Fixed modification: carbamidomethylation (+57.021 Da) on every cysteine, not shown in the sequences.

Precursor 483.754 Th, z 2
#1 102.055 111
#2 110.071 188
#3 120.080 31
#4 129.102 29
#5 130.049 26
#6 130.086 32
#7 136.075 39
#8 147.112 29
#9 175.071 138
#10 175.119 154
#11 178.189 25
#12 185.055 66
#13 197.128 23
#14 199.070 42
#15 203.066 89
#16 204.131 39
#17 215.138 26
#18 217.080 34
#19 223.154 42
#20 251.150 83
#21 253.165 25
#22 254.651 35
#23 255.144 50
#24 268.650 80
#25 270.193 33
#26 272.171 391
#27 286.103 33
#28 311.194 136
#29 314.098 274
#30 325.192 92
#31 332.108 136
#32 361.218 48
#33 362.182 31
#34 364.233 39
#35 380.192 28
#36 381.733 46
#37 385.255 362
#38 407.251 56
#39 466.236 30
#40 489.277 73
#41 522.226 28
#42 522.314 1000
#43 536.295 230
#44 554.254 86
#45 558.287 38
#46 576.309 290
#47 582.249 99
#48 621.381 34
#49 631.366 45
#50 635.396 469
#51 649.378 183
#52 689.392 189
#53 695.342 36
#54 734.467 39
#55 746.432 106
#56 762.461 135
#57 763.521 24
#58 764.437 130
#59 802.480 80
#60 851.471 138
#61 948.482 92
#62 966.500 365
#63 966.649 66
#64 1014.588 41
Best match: DSELHIPR (confidence 85%); alternatively DSELHLPR (confidence 10%)
The I/L forms fit the peaks equally well.
Mods: none
Chemical formula: C41H67N13O14
Bonds covered: 7 of 7
Measured neutral mass: 965.493 Da
Order not fixed by the main ion series: none
Fragment annotation (first sequence): 102.055 = immonium E, 110.071 = immonium H, 175.071 = a2, 175.119 = y1, 185.055 = b2-H2O, 199.070 = int SE-H2O, 203.066 = b2, 217.080 = int SE, 223.154 = int LH-CO, 251.150 = int LH, 255.144 = y2-NH3, 272.171 = y2, 314.098 = b3-H2O, 332.108 = b3, 362.182 = int ELH-H2O, 364.233 = int LHI, 380.192 = int ELH, 385.255 = y3, 522.314 = y4, 554.254 = a5, 582.249 = b5, 635.396 = y5, 746.432 = y6-H2O, 764.437 = y6, 851.471 = y7, 966.500 = precursor
Probable co-eluting peptide: LRHEILLSQSVR [z=3] - 270.193 = b2, 361.218 = y3, 407.251 = b3, 489.277 = y4, 536.295 = b4, 576.309 = y5, 649.378 = b5, 689.392 = y6, 762.461 = b6, 802.480 = y7

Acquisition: enzyme=trypsin. Measured on Orbitrap Fusion Lumos.